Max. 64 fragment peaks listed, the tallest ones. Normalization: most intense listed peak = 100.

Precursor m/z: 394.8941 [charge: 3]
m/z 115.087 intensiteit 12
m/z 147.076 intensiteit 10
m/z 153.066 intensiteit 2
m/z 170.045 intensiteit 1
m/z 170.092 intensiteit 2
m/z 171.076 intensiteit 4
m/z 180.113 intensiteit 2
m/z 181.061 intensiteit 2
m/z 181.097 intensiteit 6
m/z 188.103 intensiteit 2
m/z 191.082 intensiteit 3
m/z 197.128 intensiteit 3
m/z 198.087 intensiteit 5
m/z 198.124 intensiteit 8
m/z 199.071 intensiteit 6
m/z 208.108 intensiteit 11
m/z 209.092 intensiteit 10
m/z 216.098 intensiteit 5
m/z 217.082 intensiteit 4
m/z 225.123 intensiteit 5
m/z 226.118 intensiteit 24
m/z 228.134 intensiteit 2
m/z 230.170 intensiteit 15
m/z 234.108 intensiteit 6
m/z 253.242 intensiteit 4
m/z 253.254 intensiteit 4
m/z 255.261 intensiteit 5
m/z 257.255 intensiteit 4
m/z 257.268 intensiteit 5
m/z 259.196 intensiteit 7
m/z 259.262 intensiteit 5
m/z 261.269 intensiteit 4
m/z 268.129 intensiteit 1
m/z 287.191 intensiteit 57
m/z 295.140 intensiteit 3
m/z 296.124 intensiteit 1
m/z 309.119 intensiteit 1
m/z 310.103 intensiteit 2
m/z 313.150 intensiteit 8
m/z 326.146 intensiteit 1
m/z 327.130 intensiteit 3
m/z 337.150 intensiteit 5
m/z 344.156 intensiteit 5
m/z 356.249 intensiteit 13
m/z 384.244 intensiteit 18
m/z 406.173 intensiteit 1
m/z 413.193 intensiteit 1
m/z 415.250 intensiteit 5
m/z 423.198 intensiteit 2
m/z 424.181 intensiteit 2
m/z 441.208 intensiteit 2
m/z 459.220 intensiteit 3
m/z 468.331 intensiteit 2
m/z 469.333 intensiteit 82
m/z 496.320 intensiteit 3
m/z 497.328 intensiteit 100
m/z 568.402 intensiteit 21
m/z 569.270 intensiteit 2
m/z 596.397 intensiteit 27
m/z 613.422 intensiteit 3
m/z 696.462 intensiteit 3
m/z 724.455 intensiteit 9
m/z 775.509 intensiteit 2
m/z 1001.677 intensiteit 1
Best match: [+229.1629]-GPLVQPQSQ
Estimated probability: 99%
Formula: C49[13C]4H88N13[15N]O16
Calculated mass: 1181.6607 Da
Backbone bonds with an ion: 7 of 8
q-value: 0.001
Measured neutral mass: 1181.660 Da
Residues whose order the peaks leave open: P6-Q7
Fragment assignments:
m/z 115.087 intensiteit 12 = none
m/z 147.076 intensiteit 10 = y1
m/z 153.066 intensiteit 2 = none
m/z 170.045 intensiteit 1 = none
m/z 170.092 intensiteit 2 = none
m/z 171.076 intensiteit 4 = none
m/z 180.113 intensiteit 2 = none
m/z 181.061 intensiteit 2 = none
m/z 181.097 intensiteit 6 = none
m/z 188.103 intensiteit 2 = none
m/z 191.082 intensiteit 3 = none
m/z 197.128 intensiteit 3 = none
m/z 198.087 intensiteit 5 = none
m/z 198.124 intensiteit 8 = internal QP-CO
m/z 199.071 intensiteit 6 = none
m/z 208.108 intensiteit 11 = none
m/z 209.092 intensiteit 10 = none
m/z 216.098 intensiteit 5 = y2-H2O
m/z 217.082 intensiteit 4 = y2-NH3
m/z 225.123 intensiteit 5 = none
m/z 226.118 intensiteit 24 = internal QP
m/z 228.134 intensiteit 2 = internal VQ
m/z 230.170 intensiteit 15 = intact tag
m/z 234.108 intensiteit 6 = y2
m/z 253.242 intensiteit 4 = none
m/z 253.254 intensiteit 4 = none
m/z 255.261 intensiteit 5 = none
m/z 257.255 intensiteit 4 = none
m/z 257.268 intensiteit 5 = none
m/z 259.196 intensiteit 7 = a1
m/z 259.262 intensiteit 5 = none
m/z 261.269 intensiteit 4 = none
m/z 268.129 intensiteit 1 = none
m/z 287.191 intensiteit 57 = b1
m/z 295.140 intensiteit 3 = internal PQS-H2O
m/z 296.124 intensiteit 1 = none
m/z 309.119 intensiteit 1 = none
m/z 310.103 intensiteit 2 = none
m/z 313.150 intensiteit 8 = internal PQS
m/z 326.146 intensiteit 1 = none
m/z 327.130 intensiteit 3 = none
m/z 337.150 intensiteit 5 = none
m/z 344.156 intensiteit 5 = y3-H2O
m/z 356.249 intensiteit 13 = a2
m/z 384.244 intensiteit 18 = b2
m/z 406.173 intensiteit 1 = none
m/z 413.193 intensiteit 1 = none
m/z 415.250 intensiteit 5 = none
m/z 423.198 intensiteit 2 = none
m/z 424.181 intensiteit 2 = none
m/z 441.208 intensiteit 2 = y4-H2O
m/z 459.220 intensiteit 3 = y4
m/z 468.331 intensiteit 2 = none
m/z 469.333 intensiteit 82 = a3
m/z 496.320 intensiteit 3 = none
m/z 497.328 intensiteit 100 = b3
m/z 568.402 intensiteit 21 = a4
m/z 569.270 intensiteit 2 = y5-H2O
m/z 596.397 intensiteit 27 = b4
m/z 613.422 intensiteit 3 = none
m/z 696.462 intensiteit 3 = a5
m/z 724.455 intensiteit 9 = b5
m/z 775.509 intensiteit 2 = none
m/z 1001.677 intensiteit 1 = none

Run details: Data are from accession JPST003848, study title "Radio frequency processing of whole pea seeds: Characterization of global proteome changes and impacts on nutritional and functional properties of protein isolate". The sample was taken from Lathyrus oleraceus subsp. oleraceus. Experimental condition: material: seed protein isolate. The proteins had been digested by trypsin. Instrument | Q Exactive.